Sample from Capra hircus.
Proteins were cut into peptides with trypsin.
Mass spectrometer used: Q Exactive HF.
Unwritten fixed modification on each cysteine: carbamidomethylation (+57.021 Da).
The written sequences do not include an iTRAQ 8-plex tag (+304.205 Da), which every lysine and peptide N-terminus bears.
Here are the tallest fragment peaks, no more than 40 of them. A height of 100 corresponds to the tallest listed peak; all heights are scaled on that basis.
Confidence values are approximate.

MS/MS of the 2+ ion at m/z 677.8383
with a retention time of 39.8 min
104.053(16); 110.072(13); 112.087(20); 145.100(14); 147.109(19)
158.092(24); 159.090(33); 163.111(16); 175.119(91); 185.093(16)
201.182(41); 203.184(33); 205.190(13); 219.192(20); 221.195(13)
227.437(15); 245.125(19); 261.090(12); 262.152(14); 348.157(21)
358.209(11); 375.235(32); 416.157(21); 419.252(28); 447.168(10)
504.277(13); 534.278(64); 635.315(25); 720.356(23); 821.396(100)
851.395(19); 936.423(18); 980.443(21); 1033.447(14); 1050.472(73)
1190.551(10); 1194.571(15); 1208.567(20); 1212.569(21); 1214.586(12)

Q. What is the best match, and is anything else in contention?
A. NDWMELSR
Match confidence: 99%
Also possible: none in contention

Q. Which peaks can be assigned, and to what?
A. y6+ (821.40) | y1+ (175.12) | b2+ (534.28) | immonium W (159.09) | y3+ (375.24) | b1+ (419.25) | y5+ (635.32) | y1-NH3+ (158.09) | b3+ (720.36) | b5+ (980.44) | immonium R-NH3 (112.09) | y2-NH3+ (245.13) | b4+ (851.40) | y7+ (936.42) | immonium M (104.05) | y2+ (262.15) | y4+ (504.28) | internal-ME (261.09) | y3-NH3+ (358.21) | internal-WME (447.17)

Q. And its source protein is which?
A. Dihydropyrimidine dehydrogenase [NADP(+)] (DPYD, A0A452EUG4), residues 648 to 655; number of other genes with the same peptide: 2.